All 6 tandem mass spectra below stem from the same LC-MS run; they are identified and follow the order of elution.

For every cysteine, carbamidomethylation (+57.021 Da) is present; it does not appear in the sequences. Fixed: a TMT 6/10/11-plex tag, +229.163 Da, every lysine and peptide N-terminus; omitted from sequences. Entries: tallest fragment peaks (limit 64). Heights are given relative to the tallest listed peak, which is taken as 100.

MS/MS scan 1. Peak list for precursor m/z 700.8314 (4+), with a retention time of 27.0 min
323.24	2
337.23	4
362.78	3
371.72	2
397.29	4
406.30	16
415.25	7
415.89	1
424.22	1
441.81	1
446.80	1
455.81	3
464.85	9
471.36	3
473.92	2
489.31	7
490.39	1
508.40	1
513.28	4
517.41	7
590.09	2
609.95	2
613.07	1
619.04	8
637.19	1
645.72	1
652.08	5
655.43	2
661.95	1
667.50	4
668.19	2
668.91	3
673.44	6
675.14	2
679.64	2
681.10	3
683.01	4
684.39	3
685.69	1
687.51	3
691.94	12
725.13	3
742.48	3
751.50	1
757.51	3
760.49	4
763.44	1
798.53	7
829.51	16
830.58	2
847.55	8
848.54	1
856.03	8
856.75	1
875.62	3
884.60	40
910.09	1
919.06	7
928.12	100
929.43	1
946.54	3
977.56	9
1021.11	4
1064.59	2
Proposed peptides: {"ATSPSSSVSGDFDDGHHSVSTPGPSR": "99%"}
Bonds covered: 10 of 25
Protein match: Protein polybromo-1 (PBRM1, Q86U86)
Protein positions: 8-33
Stretches of unproven order: A1-S3, P4-S5, F12-D13, D14-T21, P22-R26
Fragment matches:
513.28  y5
667.50  y13^2
798.53  y15^2
856.03  y16^2
884.60  y17^2
928.12  y18^2
619.04  y18^3
977.56  y19^2
1021.11  y20^2
489.31  b3
673.44  b5
760.49  b6
946.54  b8
684.39  y7-NH3
471.36  b3-H2O
655.43  b5-H2O
742.48  b6-H2O
829.51  b7-H2O
490.39  b3+i
830.58  b7-H2O+i

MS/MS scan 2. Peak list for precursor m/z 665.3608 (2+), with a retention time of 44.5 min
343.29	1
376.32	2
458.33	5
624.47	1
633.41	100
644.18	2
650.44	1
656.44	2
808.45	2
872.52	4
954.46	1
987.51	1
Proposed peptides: {"LDM[+15.9949]YGEK": "90%"}
Bonds covered: 3 of 6
Stretches of unproven order: M3-E6
Fragment matches:
376.32  y1
872.52  y5
987.51  y6
343.29  b1
458.33  b2
954.46  b6
808.45  b5-NH3
656.44  precursor-H2O^2

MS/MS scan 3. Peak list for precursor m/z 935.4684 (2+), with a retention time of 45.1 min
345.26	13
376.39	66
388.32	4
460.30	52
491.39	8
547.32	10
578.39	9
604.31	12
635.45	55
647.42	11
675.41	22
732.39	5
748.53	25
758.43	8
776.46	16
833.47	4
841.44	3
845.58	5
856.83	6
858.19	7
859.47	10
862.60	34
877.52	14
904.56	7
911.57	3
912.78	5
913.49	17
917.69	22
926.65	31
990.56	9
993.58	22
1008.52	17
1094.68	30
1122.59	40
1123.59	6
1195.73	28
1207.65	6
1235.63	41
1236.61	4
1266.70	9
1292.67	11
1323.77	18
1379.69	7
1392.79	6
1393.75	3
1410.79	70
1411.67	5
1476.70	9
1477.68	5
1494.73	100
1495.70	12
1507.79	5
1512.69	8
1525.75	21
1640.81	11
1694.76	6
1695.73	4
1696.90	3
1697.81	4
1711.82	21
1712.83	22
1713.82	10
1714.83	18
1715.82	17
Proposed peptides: {"DDSGATTMNIGSDK": "99%"}
Bonds covered: 13 of 13
Protein match: Coiled-coil domain-containing protein 43 (CCDC43, Q96MW1)
Protein positions: 149-162
Stretches of unproven order: none
Fragment matches:
376.39  y1
491.39  y2
578.39  y3
635.45  y4
748.53  y5
862.60  y6
993.58  y7
1094.68  y8
1195.73  y9
1266.70  y10
1323.77  y11
1410.79  y12
1525.75  y13
345.26  b1
460.30  b2
547.32  b3
604.31  b4
675.41  b5
776.46  b6
877.52  b7
1008.52  b8
1122.59  b9
1235.63  b10
1292.67  b11
1379.69  b12
1494.73  b13
845.58  y6-NH3
1392.79  y12-H2O
1507.79  y13-H2O
758.43  b6-H2O
859.47  b7-H2O
990.56  b8-H2O
1476.70  b13-H2O
647.42  a5
1207.65  a10
926.65  precursor-H2O^2
1123.59  b9+i
1236.61  b10+i
1411.67  y12+i
1495.70  b13+i

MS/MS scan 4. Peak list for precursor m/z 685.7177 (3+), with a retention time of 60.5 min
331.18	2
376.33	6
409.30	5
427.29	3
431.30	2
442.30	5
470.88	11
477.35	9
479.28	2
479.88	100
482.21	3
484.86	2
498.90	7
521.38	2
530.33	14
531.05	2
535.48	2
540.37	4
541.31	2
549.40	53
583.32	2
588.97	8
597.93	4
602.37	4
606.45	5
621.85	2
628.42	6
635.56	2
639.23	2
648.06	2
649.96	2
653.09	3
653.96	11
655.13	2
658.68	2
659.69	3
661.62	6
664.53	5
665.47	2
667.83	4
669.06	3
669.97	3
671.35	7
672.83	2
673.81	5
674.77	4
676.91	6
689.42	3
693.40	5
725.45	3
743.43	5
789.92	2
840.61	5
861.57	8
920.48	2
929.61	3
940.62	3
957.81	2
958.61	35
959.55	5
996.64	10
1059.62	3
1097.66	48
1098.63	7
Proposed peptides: {"TPSSSPPITPPASETK": "99%"}
Bonds covered: 10 of 15
Protein match: Denticleless protein homolog (DTL, Q9NZJ0)
Protein positions: 508-523
Stretches of unproven order: P2-S4, P6-I8, P11-A12
Fragment matches:
376.33  y1
477.35  y2
606.45  y3
693.40  y4
861.57  y6
958.61  y7
479.88  y7^2
1059.62  y8
530.33  y8^2
331.18  b1
602.37  b4
689.42  b5
996.64  b8
498.90  b8^2
1097.66  b9
549.40  b9^2
597.93  b10^2
725.45  b13^2
840.61  b15^2
940.62  y7-H2O
470.88  y7-H2O^2
588.97  b10-H2O^2
959.55  y7+i
1098.63  b9+i

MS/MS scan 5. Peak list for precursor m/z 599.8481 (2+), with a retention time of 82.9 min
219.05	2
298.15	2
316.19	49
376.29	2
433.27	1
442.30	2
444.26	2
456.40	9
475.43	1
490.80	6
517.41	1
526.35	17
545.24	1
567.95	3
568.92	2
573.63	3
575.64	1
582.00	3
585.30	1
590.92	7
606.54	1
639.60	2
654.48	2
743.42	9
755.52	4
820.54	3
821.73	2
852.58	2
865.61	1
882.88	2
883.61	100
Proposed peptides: {"IIPTTQPAE": "99%"}
Bonds covered: 4 of 8
Protein match: Oxysterol-binding protein-related protein 11 (OSBPL11, Q9BXB4)
Protein positions: 739-747
Stretches of unproven order: I1-I2, P3-T4, P7-E9
Fragment matches:
316.19  y3
444.26  y4
743.42  y7
456.40  b2
654.48  b4
755.52  b5
883.61  b6
590.92  precursor-H2O^2

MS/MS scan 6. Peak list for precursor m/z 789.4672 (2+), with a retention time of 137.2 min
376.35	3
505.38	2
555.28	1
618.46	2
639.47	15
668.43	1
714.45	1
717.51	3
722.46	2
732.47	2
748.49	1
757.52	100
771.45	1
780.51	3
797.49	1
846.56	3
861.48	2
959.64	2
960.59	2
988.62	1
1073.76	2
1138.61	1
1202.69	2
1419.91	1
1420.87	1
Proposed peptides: {"EM[+15.9949]LIEVIEK": "90%"}
Bonds covered: 6 of 8
Protein match: AP-3 complex subunit beta-1 (AP3B1, O00203)
Protein positions: 186-194
Stretches of unproven order: E1-L3
Fragment matches:
376.35  y1
505.38  y2
618.46  y3
717.51  y4
846.56  y5
959.64  y6
732.47  b4
861.48  b5
960.59  b6
1073.76  b7
714.45  b4-H2O
780.51  precursor-H2O^2

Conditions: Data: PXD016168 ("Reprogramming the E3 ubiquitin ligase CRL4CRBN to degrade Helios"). The sample analysed here came from Homo sapiens. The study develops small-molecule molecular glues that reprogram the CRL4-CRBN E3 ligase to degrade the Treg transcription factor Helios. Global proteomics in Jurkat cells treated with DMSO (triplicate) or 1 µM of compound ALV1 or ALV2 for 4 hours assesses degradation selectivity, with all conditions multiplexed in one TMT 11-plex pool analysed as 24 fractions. Conditions of this sample: run type: fraction series; strain: Jurkat; material: cells; health: T-cell acute lymphoblastic leukemia cell line; time: 4 hours; tmt channels: vehicle (DMSO) x3, ALV1 1 µM, ALV2 1 µM; fraction: 8. Proteins were digested with trypsin. Data were collected with CID fragmentation on Orbitrap Fusion Lumos. Low-resolution MS/MS; allow 0.5 m/z on fragment masses.